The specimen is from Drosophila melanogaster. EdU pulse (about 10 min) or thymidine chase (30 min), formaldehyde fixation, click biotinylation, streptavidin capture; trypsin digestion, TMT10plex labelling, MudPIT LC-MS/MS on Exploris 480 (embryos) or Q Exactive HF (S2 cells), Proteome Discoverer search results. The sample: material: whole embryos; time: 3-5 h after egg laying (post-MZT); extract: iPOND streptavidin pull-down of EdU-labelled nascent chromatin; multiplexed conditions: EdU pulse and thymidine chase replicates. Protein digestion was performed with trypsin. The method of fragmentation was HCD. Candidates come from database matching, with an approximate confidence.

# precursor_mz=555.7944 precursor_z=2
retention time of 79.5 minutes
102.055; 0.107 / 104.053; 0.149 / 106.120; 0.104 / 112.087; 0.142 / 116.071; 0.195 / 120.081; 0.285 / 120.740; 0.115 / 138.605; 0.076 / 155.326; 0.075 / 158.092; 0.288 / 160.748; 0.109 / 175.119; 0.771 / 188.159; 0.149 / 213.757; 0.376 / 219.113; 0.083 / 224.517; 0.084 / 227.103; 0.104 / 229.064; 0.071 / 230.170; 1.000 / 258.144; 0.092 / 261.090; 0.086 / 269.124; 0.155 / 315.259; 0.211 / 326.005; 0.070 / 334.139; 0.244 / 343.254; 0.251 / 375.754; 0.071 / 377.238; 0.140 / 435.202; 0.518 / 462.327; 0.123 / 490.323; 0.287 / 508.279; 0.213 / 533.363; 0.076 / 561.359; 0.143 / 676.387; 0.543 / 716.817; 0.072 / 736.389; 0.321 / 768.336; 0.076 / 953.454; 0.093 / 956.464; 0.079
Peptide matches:
1. (tmt)-LFADMER (confident)
Mods: a TMT 6/10/11-plex tag on the N-terminus; Chemical formula: C46[13C]4H80N11[15N]O14S; Calculated monoisotopic mass: 1109.5742 Da; Precursor mass error: +0.0 ppm; Cleavages seen: 5 of 6; Source protein: LD07883p (Dmel\CG10375, Q9VCH9); Species: Drosophila melanogaster; Measured neutral mass: 1109.574 Da
Identified fragments:
102.055; 0.107 immonium E / 104.053; 0.149 immonium M / 106.120; 0.104 ? / 112.087; 0.142 immonium R-NH3 / 116.071; 0.195 ? / 120.081; 0.285 immonium F / 120.740; 0.115 ? / 138.605; 0.076 ? / 155.326; 0.075 ? / 158.092; 0.288 y1-NH3 / 160.748; 0.109 ? / 175.119; 0.771 y1 / 188.159; 0.149 ? / 213.757; 0.376 ? / 219.113; 0.083 internal FA / 224.517; 0.084 ? / 227.103; 0.104 ? / 229.064; 0.071 ? / 230.170; 1.000 tag ion / 258.144; 0.092 ? / 261.090; 0.086 internal ME / 269.124; 0.155 ? / 315.259; 0.211 a1 / 326.005; 0.070 ? / 334.139; 0.244 internal FAD / 343.254; 0.251 b1 / 375.754; 0.071 ? / 377.238; 0.140 ? / 435.202; 0.518 y3 / 462.327; 0.123 a2 / 490.323; 0.287 b2 / 508.279; 0.213 ? / 533.363; 0.076 a3 / 561.359; 0.143 b3 / 676.387; 0.543 b4 / 716.817; 0.072 ? / 736.389; 0.321 ? / 768.336; 0.076 y6 / 953.454; 0.093 ? / 956.464; 0.079 ?